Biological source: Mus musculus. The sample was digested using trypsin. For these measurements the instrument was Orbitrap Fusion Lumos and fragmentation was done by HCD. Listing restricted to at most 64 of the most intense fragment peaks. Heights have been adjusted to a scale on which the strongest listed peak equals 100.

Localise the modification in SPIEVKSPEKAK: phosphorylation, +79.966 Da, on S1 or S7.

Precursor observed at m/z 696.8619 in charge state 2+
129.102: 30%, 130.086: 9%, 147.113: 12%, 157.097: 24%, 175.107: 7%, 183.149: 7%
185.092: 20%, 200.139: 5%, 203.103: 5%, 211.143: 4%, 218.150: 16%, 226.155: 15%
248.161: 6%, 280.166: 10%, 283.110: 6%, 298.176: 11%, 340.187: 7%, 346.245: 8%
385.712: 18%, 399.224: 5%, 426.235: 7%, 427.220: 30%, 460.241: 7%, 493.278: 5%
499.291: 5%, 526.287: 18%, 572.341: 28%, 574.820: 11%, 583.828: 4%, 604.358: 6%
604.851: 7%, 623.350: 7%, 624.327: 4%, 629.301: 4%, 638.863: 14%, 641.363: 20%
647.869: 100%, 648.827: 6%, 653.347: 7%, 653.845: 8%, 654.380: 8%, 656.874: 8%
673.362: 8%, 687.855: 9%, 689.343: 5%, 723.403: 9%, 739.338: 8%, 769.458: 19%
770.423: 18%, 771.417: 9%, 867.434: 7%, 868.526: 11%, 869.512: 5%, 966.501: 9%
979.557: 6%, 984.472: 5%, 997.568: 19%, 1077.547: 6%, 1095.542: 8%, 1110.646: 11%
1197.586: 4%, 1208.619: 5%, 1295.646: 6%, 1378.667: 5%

The modification sits at S7, so the peptide is SPIEVKS[Phospho]PEKAK. The fragment evidence, b2 at 185.092, b4 at 427.220 and b5 at 526.287, agrees with S7 but not with S1.

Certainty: very strong, 99%
Annotation: y1-H2O (129.102), y1-NH3 (130.086), y1 (147.113), a2 (157.097), internal PI-CO (183.149), b2 (185.092), y2-H2O (200.139), internal PI (211.143), y2 (218.150), b3-H2O (280.166), b3 (298.176), internal PIE (340.187), y3 (346.245), a4 (399.224), internal PEKA (426.235), b4 (427.220), y9-H3PO4++ (499.291), b5 (526.287), y5 (572.341), b11-H3PO4++ (574.820), y11-H3PO4++ (604.358), y6-H3PO4 (641.363), prec-H3PO4++ (647.869), y11++ (653.347), y11++ M+1 (653.845), b6 (654.380), prec-H2O++ (687.855), b7-H3PO4 (723.403), y6 (739.338), y7-H3PO4 (769.458), y7 (867.434), y8-H3PO4 (868.526), y8 (966.501), y9-H3PO4 (997.568), y9 (1095.542), y10-H3PO4 (1110.646), y10 (1208.619)